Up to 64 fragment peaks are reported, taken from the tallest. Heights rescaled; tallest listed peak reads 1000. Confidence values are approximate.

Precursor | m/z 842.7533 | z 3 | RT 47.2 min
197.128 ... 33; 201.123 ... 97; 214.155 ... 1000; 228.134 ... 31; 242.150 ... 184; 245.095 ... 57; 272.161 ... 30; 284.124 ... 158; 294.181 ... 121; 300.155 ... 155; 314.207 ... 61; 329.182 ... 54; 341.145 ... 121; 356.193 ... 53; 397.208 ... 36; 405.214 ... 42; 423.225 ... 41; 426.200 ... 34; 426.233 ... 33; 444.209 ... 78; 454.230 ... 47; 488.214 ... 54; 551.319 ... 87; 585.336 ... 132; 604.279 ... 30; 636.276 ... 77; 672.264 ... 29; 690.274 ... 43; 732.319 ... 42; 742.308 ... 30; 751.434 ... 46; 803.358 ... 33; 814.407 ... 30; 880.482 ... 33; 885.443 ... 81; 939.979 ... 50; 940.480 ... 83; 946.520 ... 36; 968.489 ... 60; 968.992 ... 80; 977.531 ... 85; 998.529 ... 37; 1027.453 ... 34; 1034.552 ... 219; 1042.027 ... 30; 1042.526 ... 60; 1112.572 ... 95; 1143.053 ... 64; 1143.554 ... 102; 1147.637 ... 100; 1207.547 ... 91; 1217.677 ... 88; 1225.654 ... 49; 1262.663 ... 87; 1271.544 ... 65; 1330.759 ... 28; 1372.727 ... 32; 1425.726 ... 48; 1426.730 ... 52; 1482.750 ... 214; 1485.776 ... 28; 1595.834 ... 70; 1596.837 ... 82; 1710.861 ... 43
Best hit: [Carbamidomethyl]-AISDFGPADIGYDIGPESIKEFK (confidence 65%)
Neutral mass: 2525.238 Da
Peaks accounted for: internal IS (201.123), a2 (214.155), b2 (242.150), internal PAD (284.124), y2 (294.181), internal ADI (300.155), b3 (329.182), internal GPAD (341.145), internal PADI (397.208), y3-H2O (405.214), y3 (423.225), b4-H2O (426.200), b4 (444.209), internal PADIG (454.230), y4 (551.319), y6 (751.434), y7 (880.482), y17(2+) (939.979), y17(2+) 13C (940.480), y18(2+) (968.489), y18(2+) 13C (968.992), y8 (977.531), y9 (1034.552), y19(2+) (1042.027), y19(2+) 13C (1042.526), y21(2+) (1143.053), y21(2+) 13C (1143.554), y10 (1147.637), y11 (1262.663), y12 (1425.726), y12 13C (1426.730), y13 (1482.750), y14 (1595.834), y14 13C (1596.837), y15 (1710.861)

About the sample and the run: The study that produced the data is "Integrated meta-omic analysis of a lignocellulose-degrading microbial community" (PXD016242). The sample: organism: SEM1b microbial consortium (Ruminiclostridium thermocellum, Coprothermobacter proteolyticus, Methanothermobacter thermautotrophicus and others); material: cells from culture; medium: spruce cellulose medium; time: 38 h. Protein digestion was performed with trypsin. Fragmentation by HCD; spectra measured on Q Exactive.